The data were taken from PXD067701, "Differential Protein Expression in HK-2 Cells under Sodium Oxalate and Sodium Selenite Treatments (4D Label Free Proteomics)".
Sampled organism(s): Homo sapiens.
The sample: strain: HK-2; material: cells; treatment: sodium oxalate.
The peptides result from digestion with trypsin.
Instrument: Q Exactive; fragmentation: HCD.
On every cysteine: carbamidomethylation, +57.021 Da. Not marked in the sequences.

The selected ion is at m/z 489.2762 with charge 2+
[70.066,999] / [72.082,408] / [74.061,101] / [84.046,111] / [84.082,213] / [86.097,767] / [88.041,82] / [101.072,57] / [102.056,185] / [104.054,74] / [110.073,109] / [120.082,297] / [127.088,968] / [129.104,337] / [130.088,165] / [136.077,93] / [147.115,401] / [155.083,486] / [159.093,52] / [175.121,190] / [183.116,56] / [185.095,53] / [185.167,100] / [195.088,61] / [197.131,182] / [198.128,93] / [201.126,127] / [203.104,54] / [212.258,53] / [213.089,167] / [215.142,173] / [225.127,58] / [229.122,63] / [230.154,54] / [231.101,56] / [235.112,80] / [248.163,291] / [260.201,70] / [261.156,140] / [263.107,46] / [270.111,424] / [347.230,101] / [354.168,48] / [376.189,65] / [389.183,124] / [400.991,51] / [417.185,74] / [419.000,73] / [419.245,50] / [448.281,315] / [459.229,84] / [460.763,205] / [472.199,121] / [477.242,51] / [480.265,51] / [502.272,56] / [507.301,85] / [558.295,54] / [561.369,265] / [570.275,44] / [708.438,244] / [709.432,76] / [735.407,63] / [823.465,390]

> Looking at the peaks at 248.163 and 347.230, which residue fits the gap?
The difference is 99.067, which corresponds to valine (V), residue mass 99.068.

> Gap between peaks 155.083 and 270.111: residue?
Observed 115.028, residue mass 115.027, matched to aspartate (D).

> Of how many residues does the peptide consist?
Residues: 9.

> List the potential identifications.
GPDFITVTK
Certainty: 0.99

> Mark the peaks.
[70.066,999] P immonium / [72.082,408] V immonium / [74.061,101] T immonium / [84.046,111] unassigned / [84.082,213] K-NH3 immonium / [86.097,767] L/I immonium / [88.041,82] D immonium / [101.072,57] unassigned / [102.056,185] unassigned / [104.054,74] unassigned / [110.073,109] unassigned / [120.082,297] F immonium / [127.088,968] a2 / [129.104,337] y1-H2O / [130.088,165] y1-NH3 / [136.077,93] unassigned / [147.115,401] y1 / [155.083,486] b2 / [159.093,52] unassigned / [175.121,190] unassigned / [183.116,56] int TV-H2O / [185.095,53] int PD-CO / [185.167,100] unassigned / [195.088,61] unassigned / [197.131,182] int IT-H2O / [198.128,93] unassigned / [201.126,127] int TV / [203.104,54] unassigned / [212.258,53] unassigned / [213.089,167] int PD / [215.142,173] int IT / [225.127,58] unassigned / [229.122,63] unassigned / [230.154,54] y2-H2O / [231.101,56] unassigned / [235.112,80] int DF-CO / [248.163,291] y2 / [260.201,70] unassigned / [261.156,140] unassigned / [263.107,46] int DF / [270.111,424] b3 / [347.230,101] y3 / [354.168,48] unassigned / [376.189,65] int DFI / [389.183,124] a4 / [400.991,51] unassigned / [417.185,74] b4 / [419.000,73] unassigned / [419.245,50] unassigned / [448.281,315] y4 / [459.229,84] unassigned / [460.763,205] y8++ / [472.199,121] unassigned / [477.242,51] int DFIT / [480.265,51] precursor-H2O++ / [502.272,56] unassigned / [507.301,85] unassigned / [558.295,54] unassigned / [561.369,265] y5 / [570.275,44] unassigned / [708.438,244] y6 / [709.432,76] unassigned / [735.407,63] unassigned / [823.465,390] y7

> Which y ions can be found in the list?
y1, y2, y3, y4, y5, y6, y7 and y8.